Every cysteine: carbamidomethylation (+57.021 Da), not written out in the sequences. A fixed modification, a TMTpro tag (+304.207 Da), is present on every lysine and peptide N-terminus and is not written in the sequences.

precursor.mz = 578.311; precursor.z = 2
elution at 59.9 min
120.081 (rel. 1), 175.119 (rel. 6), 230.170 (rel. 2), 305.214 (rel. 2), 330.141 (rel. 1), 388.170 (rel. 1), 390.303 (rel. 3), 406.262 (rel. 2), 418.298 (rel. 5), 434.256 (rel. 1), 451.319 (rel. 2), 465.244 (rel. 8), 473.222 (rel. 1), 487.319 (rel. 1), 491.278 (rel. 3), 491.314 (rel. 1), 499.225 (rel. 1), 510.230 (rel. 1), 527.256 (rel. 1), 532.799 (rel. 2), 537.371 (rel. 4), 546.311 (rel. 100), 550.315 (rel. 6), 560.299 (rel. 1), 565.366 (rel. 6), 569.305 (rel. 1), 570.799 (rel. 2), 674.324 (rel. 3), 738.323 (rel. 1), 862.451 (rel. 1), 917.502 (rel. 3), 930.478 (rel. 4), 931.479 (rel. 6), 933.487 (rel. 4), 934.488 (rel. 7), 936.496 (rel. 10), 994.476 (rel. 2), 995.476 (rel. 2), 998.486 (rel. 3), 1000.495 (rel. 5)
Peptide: IFPM[+15.9949]GDR (0.90)
Modified residues: oxidation on M4
Calculated monoisotopic mass: 1154.6079 Da
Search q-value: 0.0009
From protein: Proteasome subunit beta type-3 (PSMB3, P49720)
Location: 42-48
Protein's organism: Homo sapiens
Observed mass: 1154.607 Da
Interpreted peaks: 120.081 is immonium F, 175.119 is y1, 305.214 is cleaved tag, 330.141 is y3-NH3, 390.303 is a1, 418.298 is b1, 527.256 is y5-CH4SO, 537.371 is a2, 546.311 is precursor-CH4SO²⁺, 565.366 is b2, 569.305 is precursor-H2O²⁺, 674.324 is y6-CH4SO, 738.323 is y6, 917.502 is b6-CH4SO

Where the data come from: This one is from Homo sapiens. Recorded for this sample: strain: GSC456; material: glioblastoma stem cells; health: glioblastoma; fraction: 04. Digestion enzyme: trypsin. Spectra were recorded on Orbitrap Fusion Lumos using HCD fragmentation.